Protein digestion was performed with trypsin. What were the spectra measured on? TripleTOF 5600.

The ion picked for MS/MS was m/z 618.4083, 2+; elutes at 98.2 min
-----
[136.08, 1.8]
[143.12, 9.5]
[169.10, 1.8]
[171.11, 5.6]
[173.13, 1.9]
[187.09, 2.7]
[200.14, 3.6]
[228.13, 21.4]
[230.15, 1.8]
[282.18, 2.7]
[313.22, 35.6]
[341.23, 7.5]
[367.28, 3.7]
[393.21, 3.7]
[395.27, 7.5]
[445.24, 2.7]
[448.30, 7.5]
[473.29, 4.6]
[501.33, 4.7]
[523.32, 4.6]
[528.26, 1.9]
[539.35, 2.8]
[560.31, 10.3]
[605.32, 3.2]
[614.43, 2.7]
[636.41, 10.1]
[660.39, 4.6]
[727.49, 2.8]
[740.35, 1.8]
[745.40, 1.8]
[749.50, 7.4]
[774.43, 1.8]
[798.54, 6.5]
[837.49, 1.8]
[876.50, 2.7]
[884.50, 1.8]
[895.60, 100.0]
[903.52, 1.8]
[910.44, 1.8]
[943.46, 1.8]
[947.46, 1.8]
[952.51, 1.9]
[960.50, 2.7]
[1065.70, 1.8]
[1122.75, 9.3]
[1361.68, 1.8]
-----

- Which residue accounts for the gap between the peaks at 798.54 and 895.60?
  The two peaks differ by 97.06; this matches proline (P), residue mass 97.05.

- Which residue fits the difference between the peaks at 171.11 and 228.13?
  Taking the difference yields 57.02, in agreement with glycine (G), residue mass 57.02.

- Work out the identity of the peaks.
  614.43 -> y5, 727.49 -> y6, 798.54 -> y7, 895.60 -> y8, 448.30 -> y8^2, 1065.70 -> y10, 171.11 -> b2, 228.13 -> b3, 143.12 -> a2, 200.14 -> a3, 282.18 -> int(IPA), 395.27 -> int(IPAL), 523.32 -> int(PALIQ), 636.41 -> int(PALIQL)

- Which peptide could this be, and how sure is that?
  LGGIPALIQLLK
Match probability: 99%
Other possibilities: none found

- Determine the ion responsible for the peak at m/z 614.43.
  m/z 614.43 = y5; the last 5 residues (IQLLK), charge 1+.

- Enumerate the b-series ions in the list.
  b2 and b3.

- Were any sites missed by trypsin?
  No site was missed.

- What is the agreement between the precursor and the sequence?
  The calculated m/z comes out at 618.4079, for an error of +0.6 ppm.